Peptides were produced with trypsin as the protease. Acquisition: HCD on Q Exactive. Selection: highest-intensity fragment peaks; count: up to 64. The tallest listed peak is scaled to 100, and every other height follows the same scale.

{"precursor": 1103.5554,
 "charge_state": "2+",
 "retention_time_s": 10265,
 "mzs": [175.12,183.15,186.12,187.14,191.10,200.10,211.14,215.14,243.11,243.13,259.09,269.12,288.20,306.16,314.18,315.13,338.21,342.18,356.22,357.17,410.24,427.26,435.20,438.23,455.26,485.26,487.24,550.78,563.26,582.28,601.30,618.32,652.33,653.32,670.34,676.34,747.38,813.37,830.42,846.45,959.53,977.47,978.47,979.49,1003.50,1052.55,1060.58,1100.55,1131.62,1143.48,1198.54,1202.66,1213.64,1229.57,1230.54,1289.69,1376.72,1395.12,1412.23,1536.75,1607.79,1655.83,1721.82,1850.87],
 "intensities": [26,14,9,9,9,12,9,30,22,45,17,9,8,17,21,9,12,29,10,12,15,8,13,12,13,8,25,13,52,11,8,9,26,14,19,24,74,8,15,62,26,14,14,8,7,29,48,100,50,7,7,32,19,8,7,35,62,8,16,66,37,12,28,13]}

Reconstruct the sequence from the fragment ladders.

The precursor, m/z 1103.5554 with charge state 2+, has neutral mass 2205.096 Da.

y series read C-terminus first; origin at water plus a proton (19.018):
y1 175.12: +156.10 = R
y2 306.16: +131.04 = M
y3 435.20: +129.04 = E
y4 563.26: +128.06 = Q
y5 676.34: +113.08 = L/I
y6 747.38: +71.04 = A
y7 846.45: +99.07 = V
y8 959.53: +113.08 = L/I
y9 1060.58: +101.05 = T
y10 1131.62: +71.04 = A
y11 1202.66: +71.04 = A
y12 1289.69: +87.03 = S
y13 1376.72: +87.03 = S
y14 1536.75: +160.03 = C(+57.02)
y15 1607.79: +71.04 = A
y16 1721.82: +114.03 = N
y17 1850.87: +129.05 = E
Beyond the last y ion, up to the whole peptide (MH+): 355.23 = a stretch that the mass alone does not identify

b ions: N-terminus first, starting mass one proton (1.007):
b2 243.13: +242.12 = a gap that could be E + L/I, or K + N
b3 356.22: +113.09 = L/I
b4 485.26: +129.04 = E
b6 670.34: +185.08 = a gap that could be A + N, or G + Q

Result: <gap 242.12>LENAC[Carbamidomethyl]SSAATLVALQEMR, incomplete where a mass is shown. Leu and Ile weigh the same, so both are written L.

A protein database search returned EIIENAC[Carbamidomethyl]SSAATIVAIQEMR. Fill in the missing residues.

EI weighs 242.127, for the gap of 242.12.
Calculated mass 2205.077 Da; observed 2205.096 Da.

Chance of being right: 0.90
Annotation:
y1: 175.12
a2: 215.14
b2: 243.13
y2: 306.16
internal ENA: 315.13
b3-H2O: 338.21
b3: 356.22
internal IEN: 357.17
y3: 435.20
b4: 485.26
y4: 563.26
b5-NH3: 582.28
b6-H2O: 652.33
b6-NH3: 653.32
b6: 670.34
y5: 676.34
y6: 747.38
y7: 846.45
y8: 959.53
y9: 1060.58
y10: 1131.62
y11: 1202.66
b12-NH3: 1230.54
y12: 1289.69
y13: 1376.72
y14: 1536.75
y15: 1607.79
y16: 1721.82
y17: 1850.87